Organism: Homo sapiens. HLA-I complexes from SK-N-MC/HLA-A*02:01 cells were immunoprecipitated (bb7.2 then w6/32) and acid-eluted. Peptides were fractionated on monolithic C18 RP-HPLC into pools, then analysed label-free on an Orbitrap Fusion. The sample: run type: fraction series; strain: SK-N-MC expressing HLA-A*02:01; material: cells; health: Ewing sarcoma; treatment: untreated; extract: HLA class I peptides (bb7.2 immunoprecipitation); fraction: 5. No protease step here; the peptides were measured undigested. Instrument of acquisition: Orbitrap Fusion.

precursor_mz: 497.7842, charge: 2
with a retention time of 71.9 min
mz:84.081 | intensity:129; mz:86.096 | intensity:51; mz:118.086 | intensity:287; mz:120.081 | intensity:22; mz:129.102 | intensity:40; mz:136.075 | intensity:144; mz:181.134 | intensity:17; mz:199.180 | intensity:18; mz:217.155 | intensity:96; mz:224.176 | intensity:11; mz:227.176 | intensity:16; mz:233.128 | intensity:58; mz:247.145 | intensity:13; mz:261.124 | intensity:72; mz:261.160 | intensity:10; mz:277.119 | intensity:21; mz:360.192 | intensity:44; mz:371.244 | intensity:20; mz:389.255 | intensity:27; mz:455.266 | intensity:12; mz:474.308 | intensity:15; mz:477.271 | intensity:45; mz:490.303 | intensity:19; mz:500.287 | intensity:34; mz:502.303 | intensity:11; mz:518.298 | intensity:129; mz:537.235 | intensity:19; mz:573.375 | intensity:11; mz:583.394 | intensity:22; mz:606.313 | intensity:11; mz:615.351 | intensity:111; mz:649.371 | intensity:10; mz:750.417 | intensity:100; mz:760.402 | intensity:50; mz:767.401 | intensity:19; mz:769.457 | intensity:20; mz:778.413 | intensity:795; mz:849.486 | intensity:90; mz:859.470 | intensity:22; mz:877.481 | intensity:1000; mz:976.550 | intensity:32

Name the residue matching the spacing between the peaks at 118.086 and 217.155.
A residue mass of 99.068, that of valine (V), matches the observed gap of 99.069.

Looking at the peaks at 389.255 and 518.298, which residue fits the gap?
With a residue mass of 129.043, glutamate (E) matches the gap of 129.043.

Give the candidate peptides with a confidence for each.
KLFEPYVV
Estimated probability: 99%

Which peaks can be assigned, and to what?
| m/z | ion |
|---|---|
| 84.081 | imm K-NH3 |
| 86.096 | imm L/I |
| 118.086 | y1 |
| 120.081 | imm F |
| 136.075 | imm Y |
| 217.155 | y2 |
| 224.176 | b2-H2O |
| 233.128 | PY-CO internal |
| 261.124 | PY internal |
| 261.160 | LF internal |
| 277.119 | FE internal |
| 360.192 | PYV internal |
| 371.244 | b3-H2O |
| 389.255 | b3 |
| 477.271 | y4 |
| 490.303 | a4 |
| 500.287 | b4-H2O |
| 518.298 | b4 |
| 537.235 | FEPY internal |
| 606.313 | y5 |
| 615.351 | b5 |
| 750.417 | a6 |
| 760.402 | b6-H2O |
| 778.413 | b6 |
| 849.486 | a7 |
| 859.470 | b7-H2O |
| 877.481 | b7 |

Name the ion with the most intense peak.
Assignment for m/z 877.481: b7, i.e. the first 7 residues (KLFEPYV), charge 1+.

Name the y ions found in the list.
y1, y2, y4 and y5.

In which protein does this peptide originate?
Stalled ribosome sensor GCN1 (GCN1, Q92616), residues 1451 to 1458.